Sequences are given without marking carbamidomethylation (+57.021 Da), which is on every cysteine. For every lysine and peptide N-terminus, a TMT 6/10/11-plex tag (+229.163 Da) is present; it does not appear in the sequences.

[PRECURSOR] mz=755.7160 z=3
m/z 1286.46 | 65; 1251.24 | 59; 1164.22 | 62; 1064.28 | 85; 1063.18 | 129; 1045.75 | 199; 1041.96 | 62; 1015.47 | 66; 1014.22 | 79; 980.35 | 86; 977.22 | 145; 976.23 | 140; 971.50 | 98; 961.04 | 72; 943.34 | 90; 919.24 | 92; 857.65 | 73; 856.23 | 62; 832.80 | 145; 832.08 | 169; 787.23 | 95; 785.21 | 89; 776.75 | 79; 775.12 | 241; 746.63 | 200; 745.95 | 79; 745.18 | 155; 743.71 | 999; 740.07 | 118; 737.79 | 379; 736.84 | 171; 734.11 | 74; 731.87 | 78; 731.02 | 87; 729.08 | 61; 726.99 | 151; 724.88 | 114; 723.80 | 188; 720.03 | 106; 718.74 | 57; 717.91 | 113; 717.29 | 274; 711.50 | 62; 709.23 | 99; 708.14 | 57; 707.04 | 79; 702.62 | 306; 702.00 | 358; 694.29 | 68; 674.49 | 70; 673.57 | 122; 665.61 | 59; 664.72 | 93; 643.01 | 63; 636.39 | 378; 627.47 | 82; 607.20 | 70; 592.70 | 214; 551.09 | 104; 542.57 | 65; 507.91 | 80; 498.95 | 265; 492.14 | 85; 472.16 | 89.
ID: SGLGLGAASASTSGSGPADSVMR 90%
Theoretical neutral mass: 2264.1270 Da
Backbone bonds with an ion: 14 of 22
From protein: Microtubule-associated protein 6 (Map6, Q7TSJ2)
Observed mass: 2264.126 Da
Marked peaks: b13-H2O 2+ 636.39; b15 2+ 717.29; y7 775.12; b12-H2O 2+ 592.70; b22 2+ 1045.75; b16-H2O 2+ 736.84; y8 832.08; y10 976.23; y11 1063.18; b14 2+ 673.57; b11 2+ 551.09; b21-H2O 2+ 971.50; b14-H2O 2+ 664.72; y9 919.24; b9 943.34; b7 785.21; b21 2+ 980.35; y11 M+1 1064.28; y4 492.14; b10 1014.22; y5 607.20; b8 856.23; y12 1164.22; y13 1251.24

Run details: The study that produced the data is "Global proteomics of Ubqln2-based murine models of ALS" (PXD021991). Species listed for the study: Homo sapiens and Mus musculus. Sample details: material: hippocampus; tmt channels: Ubqln2 knockout and wild type littermates mixed; method: TMT10-plex SPS-MS3, Orbitrap Fusion; fraction: 6. The peptides come from proteins digested with trypsin. Fragmentation mode: CID. The fragment scans are low resolution (about ±0.5 m/z).